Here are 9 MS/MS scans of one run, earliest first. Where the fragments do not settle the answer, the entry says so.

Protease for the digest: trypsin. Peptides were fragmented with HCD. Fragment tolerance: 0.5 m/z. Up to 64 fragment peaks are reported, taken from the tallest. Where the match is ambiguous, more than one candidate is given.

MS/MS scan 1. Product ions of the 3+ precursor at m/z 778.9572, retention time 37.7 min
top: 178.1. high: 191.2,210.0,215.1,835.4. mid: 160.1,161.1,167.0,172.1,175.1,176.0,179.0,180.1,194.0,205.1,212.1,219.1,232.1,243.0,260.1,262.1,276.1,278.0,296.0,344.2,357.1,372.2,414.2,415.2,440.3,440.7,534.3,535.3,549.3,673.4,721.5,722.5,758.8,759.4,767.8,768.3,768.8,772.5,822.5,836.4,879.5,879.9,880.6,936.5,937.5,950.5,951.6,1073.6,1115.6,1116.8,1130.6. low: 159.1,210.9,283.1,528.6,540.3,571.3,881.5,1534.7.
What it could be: {"C(cam)VN(-nh3)GQC(cam)VC(cam)DEGHTGEDC(cam)AQR": 0.70, "something else": 0.30}
Assigned peaks: 835.4 is y7; 414.2 is b4; 534.3 is y4; 936.5 is y8; 232.1 is a2; 767.8 is y13^2+; 937.5 is y8 13C; 260.1 is b2; 758.8 is y13-H2O^2+; 1130.6 is y10; 357.1 is b3; 836.4 is y7 13C; 175.1 is y1; 415.2 is b4 13C; 1073.6 is y9; 1534.7 is y13

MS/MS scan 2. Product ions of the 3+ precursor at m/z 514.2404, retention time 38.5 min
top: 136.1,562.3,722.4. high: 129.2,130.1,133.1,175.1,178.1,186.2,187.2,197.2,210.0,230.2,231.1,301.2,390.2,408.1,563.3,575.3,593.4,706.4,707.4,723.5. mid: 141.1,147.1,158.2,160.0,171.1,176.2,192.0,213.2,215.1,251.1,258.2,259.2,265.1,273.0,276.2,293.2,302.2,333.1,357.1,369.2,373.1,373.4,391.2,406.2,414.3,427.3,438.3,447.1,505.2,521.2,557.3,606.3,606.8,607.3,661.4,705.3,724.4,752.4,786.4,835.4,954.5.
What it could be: {"(cam)-KDYELLC(cam)GDNTR": 0.60, "KD(cam)YELLC(cam)GDNTR": 0.10, "something else": 0.30}
These differ only in where the modification sits.
Assigned peaks, taking the likeliest candidate: 722.4 is y6; 562.3 is y5; 136.1 is immonium Y; 390.2 is y3; 723.5 is y6 13C; 301.2 is b2; 706.4 is b5; 563.3 is y5 13C; 175.1 is y1; 186.2 is b1; 593.4 is b4; 707.4 is b5 13C; 575.3 is b4-H2O; 835.4 is y7; 705.3 is y6-NH3; 258.2 is y2-H2O; 391.2 is y3 13C; 505.2 is y4; 158.2 is a1 or y1-NH3; 276.2 is y2; 447.1 is b3-NH3

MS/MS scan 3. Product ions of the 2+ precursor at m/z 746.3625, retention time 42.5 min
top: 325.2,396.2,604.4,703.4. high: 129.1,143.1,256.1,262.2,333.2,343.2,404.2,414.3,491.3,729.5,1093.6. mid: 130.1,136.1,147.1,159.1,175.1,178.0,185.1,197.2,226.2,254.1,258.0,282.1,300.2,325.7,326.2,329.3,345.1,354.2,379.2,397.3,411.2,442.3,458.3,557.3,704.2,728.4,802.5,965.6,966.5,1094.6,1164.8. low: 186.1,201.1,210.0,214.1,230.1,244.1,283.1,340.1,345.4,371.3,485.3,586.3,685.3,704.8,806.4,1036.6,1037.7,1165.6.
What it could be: {"VGGNAGAYGAEALE(cam)R": 0.30, "VGGNAGAYGAE(cam)ALER": 0.10, "something else": 0.60}
These differ only in where the modification sits.
Assigned peaks, taking the likeliest candidate: 729.5 is b9-H2O; 343.2 is y2-H2O; 1093.6 is y10; 129.1 is a2; 802.5 is y7; 300.2 is a4; 728.4 is y6-NH3; 175.1 is y1; 1094.6 is y10 13C; 1164.8 is y11; 136.1 is immonium Y; 965.6 is y8; 1165.6 is y11 13C; 371.3 is a5; 1036.6 is y9; 214.1 is b3

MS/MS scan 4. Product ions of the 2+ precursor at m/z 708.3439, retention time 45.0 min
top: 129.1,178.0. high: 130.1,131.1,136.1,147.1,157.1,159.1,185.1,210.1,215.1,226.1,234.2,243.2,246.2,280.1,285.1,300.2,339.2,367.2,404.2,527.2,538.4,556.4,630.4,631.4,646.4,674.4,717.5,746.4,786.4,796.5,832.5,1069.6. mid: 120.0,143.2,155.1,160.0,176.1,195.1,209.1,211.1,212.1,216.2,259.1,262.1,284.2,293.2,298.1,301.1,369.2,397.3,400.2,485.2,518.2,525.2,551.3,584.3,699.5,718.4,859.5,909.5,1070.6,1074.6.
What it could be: {"ALDFHN(deam)SPEGISK": 0.98}
Calculated mass: 1414.6729 Da
Assigned peaks: 129.1 is y1-H2O; 147.1 is y1; 234.2 is y2; 157.1 is a2; 832.5 is y8; 300.2 is b3; 404.2 is y4; 717.5 is y7; 630.4 is y6; 185.1 is b2; 786.4 is b7; 1069.6 is b10; 556.4 is a5; 120.0 is immonium F; 584.3 is b5; 718.4 is y7 13C; 1070.6 is b10 13C

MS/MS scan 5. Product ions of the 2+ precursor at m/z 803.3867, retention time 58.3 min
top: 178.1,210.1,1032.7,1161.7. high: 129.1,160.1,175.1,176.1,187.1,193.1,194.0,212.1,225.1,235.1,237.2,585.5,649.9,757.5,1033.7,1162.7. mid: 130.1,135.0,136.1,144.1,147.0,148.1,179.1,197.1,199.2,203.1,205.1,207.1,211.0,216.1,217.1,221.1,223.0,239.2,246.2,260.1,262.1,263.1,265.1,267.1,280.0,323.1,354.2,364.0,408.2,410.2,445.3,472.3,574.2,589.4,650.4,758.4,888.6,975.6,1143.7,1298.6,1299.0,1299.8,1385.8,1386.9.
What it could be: {"(cam)-YSHEGSMGDIALLR": 0.85, "something else": 0.15}
Calculated mass: 1604.7617 Da
Assigned peaks: 1032.7 is y10; 1161.7 is y11; 193.1 is a1; 585.5 is y5; 1162.7 is y11 13C; 1033.7 is y10 13C; 175.1 is y1; 757.5 is y7; 649.9 is y12^2+; 975.6 is y9; 888.6 is y8; 574.2 is b4; 758.4 is y7 13C; 1143.7 is y11-H2O; 136.1 is immonium Y; 221.1 is b1; 472.3 is y4; 445.3 is b3; 1385.8 is y13; 1386.9 is y13 13C; 1298.6 is y12

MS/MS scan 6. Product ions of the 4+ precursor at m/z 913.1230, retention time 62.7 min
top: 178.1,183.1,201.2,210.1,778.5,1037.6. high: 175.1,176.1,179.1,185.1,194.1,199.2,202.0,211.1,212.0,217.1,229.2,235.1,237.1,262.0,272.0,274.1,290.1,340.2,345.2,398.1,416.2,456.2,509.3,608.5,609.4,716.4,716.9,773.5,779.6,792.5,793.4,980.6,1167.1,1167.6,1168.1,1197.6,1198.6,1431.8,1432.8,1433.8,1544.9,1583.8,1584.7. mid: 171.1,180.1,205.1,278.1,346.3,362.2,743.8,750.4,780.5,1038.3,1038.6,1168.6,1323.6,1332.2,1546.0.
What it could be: unassigned

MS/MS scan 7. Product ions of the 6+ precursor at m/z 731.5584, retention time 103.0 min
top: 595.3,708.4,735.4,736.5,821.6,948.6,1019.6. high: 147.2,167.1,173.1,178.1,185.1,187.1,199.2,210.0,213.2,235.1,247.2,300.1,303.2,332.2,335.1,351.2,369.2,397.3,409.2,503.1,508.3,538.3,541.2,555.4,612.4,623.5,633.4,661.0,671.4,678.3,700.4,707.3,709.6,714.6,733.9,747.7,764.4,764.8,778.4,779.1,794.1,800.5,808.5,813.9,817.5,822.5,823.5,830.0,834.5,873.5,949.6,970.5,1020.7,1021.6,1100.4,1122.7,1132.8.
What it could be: {"(cam)-LLSHSLLVTLAC(cam)HHPSDFTPAVHASLDKFLANVSTVLTSK": 0.25, "LLSH(cam)SLLVTLAC(cam)HHPSDFTPAVHASLDKFLANVSTVLTSK": 0.15, "something else": 0.60}
These differ only in where the modification sits.
Assigned peaks, taking the likeliest candidate: 821.6 is b7; 735.4 is y7; 595.3 is b5; 708.4 is b6; 1019.6 is y10; 948.6 is y9; 508.3 is b4; 1020.7 is y10 13C; 834.5 is y8; 822.5 is b7 13C; 335.1 is y3; 970.5 is b17^2+; 147.2 is y1; 949.6 is y9 13C; 817.5 is y8-NH3; 1132.8 is y11

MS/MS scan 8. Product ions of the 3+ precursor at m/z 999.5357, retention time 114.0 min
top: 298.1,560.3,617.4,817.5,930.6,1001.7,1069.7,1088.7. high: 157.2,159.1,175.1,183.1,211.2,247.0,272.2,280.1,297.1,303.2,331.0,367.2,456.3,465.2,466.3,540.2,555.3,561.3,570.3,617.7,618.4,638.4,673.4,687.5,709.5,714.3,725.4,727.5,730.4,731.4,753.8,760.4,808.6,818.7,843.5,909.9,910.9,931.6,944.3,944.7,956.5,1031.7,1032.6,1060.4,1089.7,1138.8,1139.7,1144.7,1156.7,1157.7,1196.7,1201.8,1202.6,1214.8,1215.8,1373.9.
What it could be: {"SGESPTANVLLSPLSVATALSALSLGAE(cam)QR": 0.70, "something else": 0.30}
Assigned peaks: 560.3 is y4; 817.5 is y7; 617.4 is y5; 930.6 is y8; 1001.7 is y9; 1088.7 is y10; 1069.7 is b11; 1089.7 is y10 13C; 1201.8 is y11; 1202.6 is y11 13C; 931.6 is y8 13C; 175.1 is y1; 843.5 is b9; 730.4 is y6; 303.2 is y2; 1156.7 is b12; 561.3 is y4 13C; 727.5 is b15^2+ or b8-NH3; 1139.7 is b12-NH3; 818.7 is y7 13C; 1138.8 is b12-H2O; 1157.7 is b12 13C; 157.2 is y1-H2O; 687.5 is y13^2+; 1373.9 is y13; 956.5 is b10

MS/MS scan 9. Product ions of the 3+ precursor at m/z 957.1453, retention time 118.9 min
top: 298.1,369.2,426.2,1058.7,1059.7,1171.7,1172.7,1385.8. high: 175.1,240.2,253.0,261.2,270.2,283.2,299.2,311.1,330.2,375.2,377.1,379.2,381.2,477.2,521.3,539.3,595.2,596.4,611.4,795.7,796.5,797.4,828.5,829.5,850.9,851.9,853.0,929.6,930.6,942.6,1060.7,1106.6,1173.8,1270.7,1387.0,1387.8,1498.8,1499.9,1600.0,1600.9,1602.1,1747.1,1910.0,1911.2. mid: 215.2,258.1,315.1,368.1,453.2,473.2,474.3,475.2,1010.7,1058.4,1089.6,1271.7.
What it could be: {"QE(cam)AGLGSLFYFTLDVLETGC(cam)HVLSR": 0.55, "something else": 0.45}
Assigned peaks: 1171.7 is y10; 1058.7 is y9; 1172.7 is y10 13C; 426.2 is b4-NH3; 369.2 is b3-NH3; 1059.7 is y9 13C; 1385.8 is y12; 929.6 is y8; 1270.7 is y11 or b11; 1600.0 is y14; 828.5 is y7; 942.6 is b9-H2O; 1747.1 is y15; 1600.9 is y14 13C; 175.1 is y1; 1499.9 is y13 13C; 1910.0 is y16; 796.5 is b8-NH3; 539.3 is b5-NH3; 1498.8 is y13; 596.4 is b6-NH3; 1911.2 is y16 13C; 611.4 is y5; 1106.6 is b10-NH3; 474.3 is y4